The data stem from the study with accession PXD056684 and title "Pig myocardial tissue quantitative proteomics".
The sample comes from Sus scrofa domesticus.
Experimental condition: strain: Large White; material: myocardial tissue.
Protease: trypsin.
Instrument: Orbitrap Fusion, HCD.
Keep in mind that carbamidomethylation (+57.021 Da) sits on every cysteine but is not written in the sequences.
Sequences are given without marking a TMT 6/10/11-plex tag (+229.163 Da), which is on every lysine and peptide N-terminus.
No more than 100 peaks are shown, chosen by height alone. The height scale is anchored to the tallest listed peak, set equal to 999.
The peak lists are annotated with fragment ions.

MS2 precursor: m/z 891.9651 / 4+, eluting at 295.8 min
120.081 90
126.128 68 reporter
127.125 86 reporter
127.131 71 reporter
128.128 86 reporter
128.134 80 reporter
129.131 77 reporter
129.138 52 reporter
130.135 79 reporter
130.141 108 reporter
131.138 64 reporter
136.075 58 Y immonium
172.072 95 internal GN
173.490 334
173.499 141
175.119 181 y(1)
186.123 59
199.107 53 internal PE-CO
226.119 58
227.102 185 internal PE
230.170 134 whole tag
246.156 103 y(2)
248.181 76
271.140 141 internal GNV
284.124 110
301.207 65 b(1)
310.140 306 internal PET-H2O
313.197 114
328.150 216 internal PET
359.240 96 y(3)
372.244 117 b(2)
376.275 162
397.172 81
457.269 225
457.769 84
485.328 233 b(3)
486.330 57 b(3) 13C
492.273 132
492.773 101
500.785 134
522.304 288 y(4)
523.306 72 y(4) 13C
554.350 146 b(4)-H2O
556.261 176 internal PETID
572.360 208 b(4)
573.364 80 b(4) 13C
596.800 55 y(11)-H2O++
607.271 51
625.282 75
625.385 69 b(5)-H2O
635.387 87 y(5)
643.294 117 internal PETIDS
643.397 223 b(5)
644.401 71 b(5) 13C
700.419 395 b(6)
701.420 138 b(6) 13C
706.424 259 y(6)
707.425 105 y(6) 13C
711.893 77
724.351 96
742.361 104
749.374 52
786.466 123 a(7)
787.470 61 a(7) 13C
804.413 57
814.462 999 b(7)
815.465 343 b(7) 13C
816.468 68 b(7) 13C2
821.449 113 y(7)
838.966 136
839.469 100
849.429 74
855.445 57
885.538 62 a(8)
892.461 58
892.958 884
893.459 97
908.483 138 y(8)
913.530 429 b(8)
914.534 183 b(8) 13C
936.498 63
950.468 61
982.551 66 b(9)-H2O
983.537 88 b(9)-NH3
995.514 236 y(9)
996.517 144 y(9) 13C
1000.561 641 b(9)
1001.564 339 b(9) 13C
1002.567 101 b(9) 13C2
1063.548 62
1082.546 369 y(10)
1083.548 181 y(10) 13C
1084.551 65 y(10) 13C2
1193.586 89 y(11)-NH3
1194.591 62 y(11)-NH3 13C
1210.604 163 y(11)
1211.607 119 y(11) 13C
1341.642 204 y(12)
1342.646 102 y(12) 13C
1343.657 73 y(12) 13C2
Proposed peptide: AALSAGNVSPETIDSVIVGNVMQSSSDAIYLAR (confident, 99%)
Theoretical neutral mass: 3563.8344 Da; Protein match: Acetyl-CoA acyltransferase 2 (ACAA2, A0A8D0NUH5); Location: 39-71; Precursor neutral mass: 3563.831 Da; Order not shown by the fragments: P10-V21